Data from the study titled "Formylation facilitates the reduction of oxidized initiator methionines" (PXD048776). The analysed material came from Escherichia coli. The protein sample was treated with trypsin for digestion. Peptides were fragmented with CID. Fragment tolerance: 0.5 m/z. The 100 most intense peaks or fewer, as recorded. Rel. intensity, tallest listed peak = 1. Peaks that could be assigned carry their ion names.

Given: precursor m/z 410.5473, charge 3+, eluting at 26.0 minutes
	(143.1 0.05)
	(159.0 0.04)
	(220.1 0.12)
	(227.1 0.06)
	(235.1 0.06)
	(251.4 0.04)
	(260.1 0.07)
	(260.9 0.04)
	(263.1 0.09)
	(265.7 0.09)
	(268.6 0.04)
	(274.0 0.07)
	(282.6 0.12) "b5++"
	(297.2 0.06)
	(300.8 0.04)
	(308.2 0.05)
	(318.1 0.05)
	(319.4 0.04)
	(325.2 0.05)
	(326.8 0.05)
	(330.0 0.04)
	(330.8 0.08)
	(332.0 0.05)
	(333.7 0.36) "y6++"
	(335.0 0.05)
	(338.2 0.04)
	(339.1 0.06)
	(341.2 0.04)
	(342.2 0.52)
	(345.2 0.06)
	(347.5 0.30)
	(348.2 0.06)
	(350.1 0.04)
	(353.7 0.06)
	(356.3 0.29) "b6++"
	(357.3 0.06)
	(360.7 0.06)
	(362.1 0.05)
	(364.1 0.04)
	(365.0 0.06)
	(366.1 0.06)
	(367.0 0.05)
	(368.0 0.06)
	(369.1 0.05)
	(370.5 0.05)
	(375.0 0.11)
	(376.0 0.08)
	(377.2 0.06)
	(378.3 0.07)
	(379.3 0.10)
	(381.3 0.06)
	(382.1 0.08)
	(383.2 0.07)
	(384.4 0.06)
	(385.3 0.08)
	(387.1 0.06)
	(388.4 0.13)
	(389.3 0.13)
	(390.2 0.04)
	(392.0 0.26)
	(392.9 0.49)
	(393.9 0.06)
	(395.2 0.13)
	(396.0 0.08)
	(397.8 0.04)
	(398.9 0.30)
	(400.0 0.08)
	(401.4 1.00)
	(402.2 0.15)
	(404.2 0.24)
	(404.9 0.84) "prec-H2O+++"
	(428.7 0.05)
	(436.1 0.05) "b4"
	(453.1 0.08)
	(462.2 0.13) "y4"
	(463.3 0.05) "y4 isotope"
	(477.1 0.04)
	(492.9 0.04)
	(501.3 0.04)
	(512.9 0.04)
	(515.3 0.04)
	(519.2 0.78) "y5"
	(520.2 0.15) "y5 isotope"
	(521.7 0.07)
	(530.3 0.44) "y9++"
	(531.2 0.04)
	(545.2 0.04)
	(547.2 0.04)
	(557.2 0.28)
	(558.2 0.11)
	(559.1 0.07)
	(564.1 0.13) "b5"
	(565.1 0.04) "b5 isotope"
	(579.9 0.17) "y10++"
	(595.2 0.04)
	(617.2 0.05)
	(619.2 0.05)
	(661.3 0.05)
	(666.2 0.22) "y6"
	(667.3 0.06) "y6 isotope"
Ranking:
#1 AVHQQFGDTVK, probability 99%
Molecular formula: C54H84N16O17; Theoretical neutral mass: 1228.6200 Da; Precursor mass error: +0.0 ppm; Matched intensity: 32%; Protein: TDP-N-acetylfucosamine:lipid II N-acetylfucosaminyltransferase (wecF, Q8XAQ8); Residues: 204-214; Precursor neutral mass: 1228.620 Da; Order taken from the database: H3-Q4, D8-K11